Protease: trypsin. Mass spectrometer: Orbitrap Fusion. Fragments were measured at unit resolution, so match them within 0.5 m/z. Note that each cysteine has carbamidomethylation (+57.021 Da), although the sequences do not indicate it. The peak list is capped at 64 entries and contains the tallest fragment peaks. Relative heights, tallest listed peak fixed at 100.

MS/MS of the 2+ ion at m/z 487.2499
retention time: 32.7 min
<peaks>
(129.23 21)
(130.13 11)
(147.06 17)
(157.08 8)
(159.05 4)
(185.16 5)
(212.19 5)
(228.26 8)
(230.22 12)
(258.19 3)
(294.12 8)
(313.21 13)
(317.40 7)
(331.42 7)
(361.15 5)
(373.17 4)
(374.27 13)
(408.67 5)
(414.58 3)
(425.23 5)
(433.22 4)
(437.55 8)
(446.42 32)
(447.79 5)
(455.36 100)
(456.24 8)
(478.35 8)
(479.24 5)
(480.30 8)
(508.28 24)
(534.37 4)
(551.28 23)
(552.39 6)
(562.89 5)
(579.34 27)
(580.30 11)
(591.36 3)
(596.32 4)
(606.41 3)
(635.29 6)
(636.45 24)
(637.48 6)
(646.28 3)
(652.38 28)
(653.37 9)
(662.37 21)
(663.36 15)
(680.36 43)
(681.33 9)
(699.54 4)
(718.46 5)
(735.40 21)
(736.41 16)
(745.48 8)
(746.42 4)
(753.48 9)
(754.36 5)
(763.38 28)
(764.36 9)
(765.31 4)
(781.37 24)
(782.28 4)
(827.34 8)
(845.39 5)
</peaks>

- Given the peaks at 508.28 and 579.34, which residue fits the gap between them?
  Observed difference: 71.06. Matching residue: alanine (A). Residue mass: 71.04.

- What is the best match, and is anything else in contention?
  RFGFATM[Oxidation]K (confidence 98%)

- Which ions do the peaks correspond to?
  680.36 b6, 652.38 y6-H2O or a6, 579.34 b5, 508.28 b4, 551.28 a5, 662.37 b6-H2O, 129.23 a1 or y1-H2O, 147.06 y1, 580.30 b5 13C, 681.33 b6 13C, 480.30 a4, 827.34 b7, 294.12 y2, 361.15 b3, 596.32 y5-NH3

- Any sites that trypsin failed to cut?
  1 skipped, after R1.